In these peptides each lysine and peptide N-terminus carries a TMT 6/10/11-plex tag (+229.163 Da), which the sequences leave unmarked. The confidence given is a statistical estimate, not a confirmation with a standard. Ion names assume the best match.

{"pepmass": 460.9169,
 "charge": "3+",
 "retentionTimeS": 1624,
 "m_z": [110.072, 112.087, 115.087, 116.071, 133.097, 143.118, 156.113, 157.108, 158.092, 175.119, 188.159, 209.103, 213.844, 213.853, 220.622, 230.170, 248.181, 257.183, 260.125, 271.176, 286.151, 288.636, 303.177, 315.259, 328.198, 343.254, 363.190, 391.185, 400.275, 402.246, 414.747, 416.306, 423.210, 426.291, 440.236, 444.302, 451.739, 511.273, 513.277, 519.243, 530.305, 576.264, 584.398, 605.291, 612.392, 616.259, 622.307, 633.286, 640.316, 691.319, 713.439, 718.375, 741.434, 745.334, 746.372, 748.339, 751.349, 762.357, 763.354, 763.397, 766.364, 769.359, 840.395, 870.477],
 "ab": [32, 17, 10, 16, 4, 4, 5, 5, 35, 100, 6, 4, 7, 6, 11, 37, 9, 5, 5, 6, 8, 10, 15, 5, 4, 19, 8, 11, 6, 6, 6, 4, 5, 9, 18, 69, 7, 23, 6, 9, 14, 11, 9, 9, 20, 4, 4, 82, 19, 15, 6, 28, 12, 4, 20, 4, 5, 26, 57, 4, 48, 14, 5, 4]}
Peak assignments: y1 (175.12) | y2 (303.18) | y3 (440.24) | y3++ (220.62) | y4 (511.27) | y5 (640.32) | y6 (769.36) | y7 (840.40) | b1 (343.25) | b2 (444.30) | b4 (612.39) | b5 (741.43) | b6 (870.48) | y1-H2O (157.11) | y1-NH3 (158.09) | y2-NH3 (286.15) | y3-NH3 (423.21) | y5-H2O (622.31) | y6-H2O (751.35) | b2-H2O (426.29) | a1 (315.26) | a2 (416.31) | a4 (584.40) | a5 (713.44) | internal AH (209.10) | immonium H (110.07) | immonium R-NH3 (112.09) | whole tag (230.17)
Match: LTPAEEAHQR (99%)
Mods: only the fixed ones
Molecular formula: C56[13C]4H98N17[15N]O19
Precursor mass error: -5.2 ppm
Share of listed intensity explained: 52%
Bonds covered: 9 of 9
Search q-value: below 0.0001
Stretches of unproven order: none

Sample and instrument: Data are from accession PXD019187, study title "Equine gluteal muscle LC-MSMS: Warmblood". Sampled organism(s): Equus caballus. Snap-frozen gluteal muscle in RIPA buffer; FASP trypsin digest; C18 desalting; TMT10 labelling, pooled; OFFGEL fractionation into 12 fractions; EASY-nLC 1200 C18 nano-LC; Q Exactive HF-X, top 20 HCD. The protein sample was treated with trypsin for digestion.